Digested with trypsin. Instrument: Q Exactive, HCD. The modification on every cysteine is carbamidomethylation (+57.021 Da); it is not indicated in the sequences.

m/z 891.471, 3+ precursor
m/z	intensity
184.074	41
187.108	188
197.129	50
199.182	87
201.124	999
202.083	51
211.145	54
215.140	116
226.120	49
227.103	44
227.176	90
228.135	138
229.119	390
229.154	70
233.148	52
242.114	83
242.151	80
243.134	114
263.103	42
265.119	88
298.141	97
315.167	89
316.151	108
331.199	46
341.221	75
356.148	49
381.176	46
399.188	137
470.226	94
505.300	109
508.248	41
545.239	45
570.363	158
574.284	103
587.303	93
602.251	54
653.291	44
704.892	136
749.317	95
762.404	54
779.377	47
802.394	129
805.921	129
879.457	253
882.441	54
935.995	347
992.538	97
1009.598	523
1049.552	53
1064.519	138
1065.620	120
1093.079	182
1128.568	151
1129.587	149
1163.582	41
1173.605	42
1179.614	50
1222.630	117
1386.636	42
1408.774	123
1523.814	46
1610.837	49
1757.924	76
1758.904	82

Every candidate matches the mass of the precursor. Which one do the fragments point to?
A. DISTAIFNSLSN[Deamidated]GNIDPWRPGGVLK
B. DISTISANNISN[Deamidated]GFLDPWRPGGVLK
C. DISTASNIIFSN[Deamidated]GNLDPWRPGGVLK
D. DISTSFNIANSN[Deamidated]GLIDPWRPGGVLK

C (DISTASNIIFSN[Deamidated]GNLDPWRPGGVLK). b and y ions matched: 13 for A, 8 for B, 18 for C and 6 for D.

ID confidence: 99%
Fragment annotation:
mz,ion
184.074,SN-H2O internal
199.182,II-CO internal
201.124,a2
202.083,SN internal
227.176,II internal
228.135,NI internal
229.119,b2
298.141,b3-H2O
315.167,SNI internal
316.151,b3
341.221,NII internal
399.188,b4-H2O
470.226,b5-H2O
505.300,y9²⁺
570.363,y6
704.892,y13²⁺
762.404,y14²⁺
802.394,b8
805.921,y15²⁺
879.457,y16²⁺
935.995,y17²⁺
992.538,y18²⁺
1009.598,y9
1049.552,y19²⁺
1093.079,y20²⁺
1222.630,y23²⁺
1408.774,y13
1523.814,y14
1610.837,y15